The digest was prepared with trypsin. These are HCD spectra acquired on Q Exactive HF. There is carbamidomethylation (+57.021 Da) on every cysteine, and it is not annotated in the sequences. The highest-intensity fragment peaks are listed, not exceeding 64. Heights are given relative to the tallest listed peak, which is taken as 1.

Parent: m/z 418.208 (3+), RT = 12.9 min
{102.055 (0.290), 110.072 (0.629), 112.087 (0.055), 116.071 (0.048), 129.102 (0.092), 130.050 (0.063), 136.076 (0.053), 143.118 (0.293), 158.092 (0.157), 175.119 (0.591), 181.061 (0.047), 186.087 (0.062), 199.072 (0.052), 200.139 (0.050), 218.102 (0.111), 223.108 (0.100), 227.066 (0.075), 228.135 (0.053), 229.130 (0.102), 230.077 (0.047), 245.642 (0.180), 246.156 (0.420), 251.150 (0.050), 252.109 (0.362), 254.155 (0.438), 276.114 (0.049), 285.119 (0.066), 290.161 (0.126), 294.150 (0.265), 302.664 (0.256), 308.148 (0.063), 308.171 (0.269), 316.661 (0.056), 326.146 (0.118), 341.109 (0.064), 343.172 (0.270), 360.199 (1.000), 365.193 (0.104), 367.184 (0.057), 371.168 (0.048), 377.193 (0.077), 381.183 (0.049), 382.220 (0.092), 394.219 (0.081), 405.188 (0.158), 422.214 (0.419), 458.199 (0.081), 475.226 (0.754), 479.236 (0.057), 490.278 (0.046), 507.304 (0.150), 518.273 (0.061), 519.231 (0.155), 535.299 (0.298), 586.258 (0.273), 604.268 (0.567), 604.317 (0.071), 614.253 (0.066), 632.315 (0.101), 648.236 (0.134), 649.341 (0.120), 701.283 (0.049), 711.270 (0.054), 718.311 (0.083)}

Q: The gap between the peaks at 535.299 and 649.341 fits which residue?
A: The separation is 114.042, consistent with asparagine (N) at residue mass 114.043.

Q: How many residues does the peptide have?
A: Residues: 11.

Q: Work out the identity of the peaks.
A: {"y1 +R": 175.119, "y2 +A": 246.156, "y3 +N": 360.199, "y4 +D": 475.226, "y5 +E": 604.268, "y6 +N": 718.311, "b3 +GIH": 308.171, "b4 +N": 422.214, "b5 +L": 535.299, "b6 +N": 649.341, "y1-NH3": 158.092, "y2-NH3": 229.130, "y3-NH3": 343.172, "y4-NH3": 458.199, "y5-H2O": 586.258, "y6-NH3": 701.283, "b3-H2O": 290.161, "b4-NH3": 405.188, "b5-NH3": 518.273, "b6-NH3": 632.315, "b6-NH3++": 316.661, "b7-NH3++": 381.183, "a2": 143.118, "a4": 394.219, "a5": 507.304, "internal-NA": 186.087, "internal-NL-CO": 200.139, "internal-NL": 228.135, "internal-DN": 230.077, "internal-IH": 251.150, "internal-HN": 252.109, "internal-IHN": 365.193, "internal-HNLN": 479.236, "imm E": 102.055, "imm H": 110.072, "imm R-NH3": 112.087}

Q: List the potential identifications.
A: GIHNLNEDNAR
Match confidence: very high

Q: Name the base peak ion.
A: The ion observed at m/z 360.199 is y3. It represents the last 3 residues (NAR), charge 1+.

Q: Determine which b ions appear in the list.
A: b3, b4, b5 and b6.

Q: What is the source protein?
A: Non-specific lipid-transfer protein (P24296, Triticum aestivum), residues 80 to 90; the same sequence is also encoded elsewhere (other genes: 3).

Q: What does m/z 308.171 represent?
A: The ion b3 accounts for m/z 308.171: the first 3 residues (GIH), charge 1+.